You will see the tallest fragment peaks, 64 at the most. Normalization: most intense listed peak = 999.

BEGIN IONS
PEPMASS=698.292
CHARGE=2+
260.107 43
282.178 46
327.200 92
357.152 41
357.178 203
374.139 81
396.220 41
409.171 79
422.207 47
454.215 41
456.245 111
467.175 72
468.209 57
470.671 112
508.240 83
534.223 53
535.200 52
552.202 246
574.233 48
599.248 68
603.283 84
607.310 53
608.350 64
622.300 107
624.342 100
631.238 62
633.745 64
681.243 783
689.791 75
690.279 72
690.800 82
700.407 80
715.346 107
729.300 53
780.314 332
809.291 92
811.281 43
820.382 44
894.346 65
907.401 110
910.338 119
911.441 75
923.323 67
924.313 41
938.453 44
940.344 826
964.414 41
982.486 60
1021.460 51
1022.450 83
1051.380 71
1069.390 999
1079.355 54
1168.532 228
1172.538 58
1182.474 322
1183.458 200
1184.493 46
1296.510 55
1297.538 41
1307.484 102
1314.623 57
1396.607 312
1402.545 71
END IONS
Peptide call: VNIEC[Carbamidomethyl]VEC[Carbamidomethyl]C[Carbamidomethyl]GR
Conf.: very strong, 99%
Other candidates: nothing close
Theoretical neutral mass: 1394.5741 Da | Protein: Transforming growth factor-beta receptor-associated protein 1 (TGFBRAP1, Q8WUH2) | Precursor neutral mass: 1394.569 Da
What each peak is: y8 1069.390; y7 940.344; y5 681.243; y6 780.314; y9 1182.474; y4 552.202; int NIE 357.178; y7++ 470.671; b4 456.245; b6 715.346; b3 327.200; prec-NH3++ 689.791; y8-H2O 1051.380; b5-NH3 599.248; y7-NH3 923.323; y10 1296.510; y8++ 535.200; int C[Carbamidomethyl]V 260.107

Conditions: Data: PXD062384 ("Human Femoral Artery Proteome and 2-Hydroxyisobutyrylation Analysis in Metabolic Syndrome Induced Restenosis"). The sample was prepared from Homo sapiens. Cleavage enzyme: trypsin. For these measurements the instrument was timsTOF Pro. Where isotope peaks gave a fragment's charge, it was converted to its singly charged m/z.